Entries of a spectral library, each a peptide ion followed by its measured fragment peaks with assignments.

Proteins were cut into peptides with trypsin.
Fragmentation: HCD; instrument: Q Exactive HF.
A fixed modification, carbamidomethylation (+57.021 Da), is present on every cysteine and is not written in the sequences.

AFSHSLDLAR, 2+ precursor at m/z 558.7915
101.071   21; 102.055   16; 104.053   35; 110.071   100 <immonium H>;
116.071   9; 119.082   34; 120.081   50 <immonium F>; 127.086   11;
129.102   26; 130.086   13; 132.077   12; 136.076   83;
147.113   21; 157.097   12; 161.092   14; 169.061   9;
171.076   19; 175.118   33 <y(1)>; 179.092   9; 189.087   12;
191.117   39 <a(2)>; 197.104   17; 201.122   14; 205.100   22;
219.112   23 <b(2)>; 225.098   42; 227.102   10; 230.113   26;
233.094   24; 239.113   10; 242.113   13; 248.159   18;
301.128   43; 331.161   10; 335.192   17; 359.238   41 <y(3)>;
367.207   11; 372.165   40 <internal FSH>; 385.219   17; 397.220   23 <y(7)-18(2+)>;
406.224   27 <y(7)(2+)>; 415.202   9; 440.733   17 <y(8)-18(2+)>; 449.740   20 <y(8)(2+)>;
450.235   12; 474.265   19 <y(4)>; 587.349   24 <y(5)>; 599.262   11;
606.350   20; 612.344   22; 674.382   87 <y(6)>; 707.397   19;
708.391   14; 723.375   9; 725.332   14; 762.322   10;
806.484   12; 811.448   17 <y(7)>; 838.404   10; 839.431   9;
856.409   19; 898.473   34 <y(8)>; 1014.481   16; 1115.520   12
P(correct): 99%